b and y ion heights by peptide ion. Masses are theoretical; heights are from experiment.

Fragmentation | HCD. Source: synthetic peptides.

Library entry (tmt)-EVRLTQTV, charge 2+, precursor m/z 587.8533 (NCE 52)
118.086 22 y1
219.134 14 y2
359.213 100 b1
414.761 3 b5++
458.281 54 b2
614.382 3 b3
717.425 11 y6
816.494 8 y7
828.514 4 b5

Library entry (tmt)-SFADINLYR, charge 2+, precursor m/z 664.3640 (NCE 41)
175.119 44 y1
317.202 17 b1
338.182 8 y2
451.266 5 y3
464.271 14 b2
535.308 12 b3
565.309 5 y4
650.335 100 b4
678.393 52 y5
763.419 22 b5
793.420 5 y6
864.457 5 y7
877.462 37 b6
990.546 4 b7
1011.526 5 y8

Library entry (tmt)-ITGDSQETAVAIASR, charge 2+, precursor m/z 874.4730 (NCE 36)
175.119 43 y1
262.151 11 y2
333.188 20 y3
343.254 95 b1
444.302 30 b2
446.272 11 y4
501.323 10 b3
517.309 20 y5
616.350 100 b4
687.415 12 y7
703.382 15 b5
788.462 31 y8
831.441 18 b6
917.505 13 y9
960.484 19 b7
1045.564 7 y10
1061.531 11 b8
1132.568 84 b9
1231.637 11 b10
1247.623 6 y12
1302.674 8 b11
1304.644 14 y13
1405.692 28 y14
1415.758 2 b12

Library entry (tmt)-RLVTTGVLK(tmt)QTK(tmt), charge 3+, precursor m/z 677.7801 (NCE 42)
376.276 100 y1
386.271 61 b1
429.274 9 b6++
477.323 49 y2
478.808 12 b7++
481.824 16 y4++
499.355 9 b2
535.350 7 b8++
538.366 23 y5++
598.424 6 b3
605.382 48 y3
616.411 12 y7++
666.934 14 y8++
713.979 35 b9++
717.458 16 y9++
766.992 13 y10++
778.008 14 b10++
823.534 26 y11++
828.532 7 b11++
857.541 12 b6
956.609 14 b7
962.640 12 y4
1069.693 13 b8
1075.724 6 y5

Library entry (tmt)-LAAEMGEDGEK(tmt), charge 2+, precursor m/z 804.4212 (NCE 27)
343.254 60 b1
376.276 41 y1
414.291 42 b2
485.328 28 b3
505.318 4 y2
562.340 100 y3
614.371 36 b4
677.367 15 y4
745.412 15 b5
802.433 4 b6
806.409 4 y5
863.431 15 y6
931.476 6 b7
994.471 13 y7
1046.503 28 b8
1123.514 5 y8
1194.551 7 y9
1232.567 4 b10
1265.588 11 y10

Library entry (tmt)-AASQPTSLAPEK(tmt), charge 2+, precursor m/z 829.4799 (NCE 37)
301.207 27 b1
372.244 27 b2
376.276 33 y1
459.276 32 b3
505.318 3 y2
587.335 59 b4
602.371 100 y3
673.408 34 y4
684.388 2 b5
785.435 8 b6
786.492 9 y5
872.468 17 b7
873.524 11 y6
974.572 5 y7
985.552 18 b8
1056.589 23 b9
1071.625 36 y8
1199.683 2 y9
1282.684 3 b11
1286.715 4 y10
1357.752 3 y11